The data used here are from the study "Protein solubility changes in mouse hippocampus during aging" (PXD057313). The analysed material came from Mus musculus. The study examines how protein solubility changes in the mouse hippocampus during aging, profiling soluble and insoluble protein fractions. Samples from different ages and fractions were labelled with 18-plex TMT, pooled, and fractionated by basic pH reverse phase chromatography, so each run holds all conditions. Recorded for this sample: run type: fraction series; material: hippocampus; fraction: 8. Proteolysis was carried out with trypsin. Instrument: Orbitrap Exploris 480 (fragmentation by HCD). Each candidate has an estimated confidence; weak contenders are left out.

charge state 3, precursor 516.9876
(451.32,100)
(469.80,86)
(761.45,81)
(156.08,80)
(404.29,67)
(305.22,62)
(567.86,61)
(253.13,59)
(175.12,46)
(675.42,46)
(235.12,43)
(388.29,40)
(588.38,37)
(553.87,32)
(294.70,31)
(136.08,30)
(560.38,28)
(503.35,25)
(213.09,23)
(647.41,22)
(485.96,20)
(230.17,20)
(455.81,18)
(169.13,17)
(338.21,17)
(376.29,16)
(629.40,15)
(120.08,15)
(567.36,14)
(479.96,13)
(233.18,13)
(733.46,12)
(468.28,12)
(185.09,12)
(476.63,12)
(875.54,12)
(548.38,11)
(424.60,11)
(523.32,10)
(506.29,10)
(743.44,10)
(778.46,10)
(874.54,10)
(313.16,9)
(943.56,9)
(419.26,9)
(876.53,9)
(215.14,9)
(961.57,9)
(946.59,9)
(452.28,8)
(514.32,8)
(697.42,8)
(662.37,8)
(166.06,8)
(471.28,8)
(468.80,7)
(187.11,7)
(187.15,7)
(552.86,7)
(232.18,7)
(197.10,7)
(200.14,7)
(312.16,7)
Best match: [TMTpro]-VVGSNISHK[TMTpro] (confident)
PTMs: a TMTpro tag on the N-terminus and a TMTpro tag on K9
Theoretical neutral mass: 1547.9281 Da
Intensity explained: 40%
Cleavages seen: 8 of 8
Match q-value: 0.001
Protein: V-set and transmembrane domain-containing protein 2-like protein (Vstm2l, Q6PDS0)
Organism: Mus musculus
Order not shown by the fragments: none
Annotation:
mz,ion
451.32,y1
588.38,y2
294.70,y2²⁺
675.42,y3
338.21,y3²⁺
404.29,b1
503.35,b2
560.38,b3
647.41,b4
761.45,b5
874.54,b6
961.57,b7
629.40,b4-H2O
743.44,b5-H2O
943.56,b7-H2O
376.29,a1
733.46,a5
305.22,cleaved tag